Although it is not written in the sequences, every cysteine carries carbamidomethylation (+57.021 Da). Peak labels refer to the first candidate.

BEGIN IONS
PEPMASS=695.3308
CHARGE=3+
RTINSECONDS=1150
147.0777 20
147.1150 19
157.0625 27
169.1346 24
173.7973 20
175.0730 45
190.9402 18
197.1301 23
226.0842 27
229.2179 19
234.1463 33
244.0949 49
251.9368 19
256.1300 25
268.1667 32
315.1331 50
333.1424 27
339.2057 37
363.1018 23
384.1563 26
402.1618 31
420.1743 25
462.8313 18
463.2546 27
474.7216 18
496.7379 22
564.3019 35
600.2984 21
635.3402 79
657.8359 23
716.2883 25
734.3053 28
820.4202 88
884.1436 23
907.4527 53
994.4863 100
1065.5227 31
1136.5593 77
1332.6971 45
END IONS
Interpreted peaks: y1 +K at 147.12, y2 +S at 234.15, y4 +TQ at 463.25, y5 +T at 564.30, y6 +A at 635.34, y8 +GQ at 820.42, y9 +S at 907.45, y10 +S at 994.49, y11 +A at 1065.52, y12 +A at 1136.56, b2 +SS at 175.07, b4 +SA at 333.14, b5 +S at 420.17, y14-H2O++ at 657.84, b2-H2O at 157.06, b3-H2O at 244.09, b4-H2O at 315.13, b5-H2O at 402.16, b9-H2O at 734.31, a2 at 147.08, internal PV-CO at 169.13, internal PV at 197.13, internal SAP at 256.13, internal APV at 268.17, internal APVA at 339.21
Best match: SSSASSSSAPVAASSGQATTQSK
Conf.: 99%
Mods: none; Monoisotopic mass: 2082.9665 Da; Mass error: +1.9 ppm; Matched intensity: 76%; Stretches of unproven order: S3-A4, S6-V11, G16-Q17, T20-Q21

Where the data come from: The protease used was trypsin. Mass spectrometer: Orbitrap Exploris 480. Fragmentation method: HCD.